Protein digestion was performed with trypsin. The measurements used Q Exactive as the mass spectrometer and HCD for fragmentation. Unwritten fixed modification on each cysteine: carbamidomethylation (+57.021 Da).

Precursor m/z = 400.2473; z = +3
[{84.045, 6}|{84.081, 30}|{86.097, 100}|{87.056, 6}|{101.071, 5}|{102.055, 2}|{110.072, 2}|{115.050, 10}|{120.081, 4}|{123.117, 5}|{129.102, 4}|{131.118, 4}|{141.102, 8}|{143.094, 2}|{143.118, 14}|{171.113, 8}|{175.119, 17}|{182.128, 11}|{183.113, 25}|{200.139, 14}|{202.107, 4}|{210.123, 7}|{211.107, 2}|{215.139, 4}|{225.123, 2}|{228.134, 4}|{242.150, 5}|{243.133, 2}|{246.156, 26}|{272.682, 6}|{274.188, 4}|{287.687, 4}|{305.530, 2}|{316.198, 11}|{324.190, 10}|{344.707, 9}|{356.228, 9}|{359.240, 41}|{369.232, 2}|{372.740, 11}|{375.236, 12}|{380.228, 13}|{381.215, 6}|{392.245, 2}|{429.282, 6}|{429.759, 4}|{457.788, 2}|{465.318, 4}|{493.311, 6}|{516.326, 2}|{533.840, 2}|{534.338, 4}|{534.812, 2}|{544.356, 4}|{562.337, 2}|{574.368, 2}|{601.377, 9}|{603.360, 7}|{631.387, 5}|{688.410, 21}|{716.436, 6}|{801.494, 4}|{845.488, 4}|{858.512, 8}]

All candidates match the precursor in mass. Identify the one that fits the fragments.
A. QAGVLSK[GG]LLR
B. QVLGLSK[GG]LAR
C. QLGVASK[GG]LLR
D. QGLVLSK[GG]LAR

B fits best.

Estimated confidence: very strong
Marked peaks:
ion	m/z
imm Q-17	84.045
imm L/I	86.097
a1	101.071
int LG-28	143.118
int LG	171.113
y1	175.119
a2	200.139
b2-18	210.123
b2-17	211.107
b2	228.134
y2	246.156
b3-17	324.190
y5(2+)	344.707
int K[GG]L	356.228
y3	359.240
b4-18	380.228
b4-17	381.215
y6-18(2+)	392.245
y7(2+)	429.759
b5-18	493.311
y4	601.377
y5	688.410
y6	801.494
y7	858.512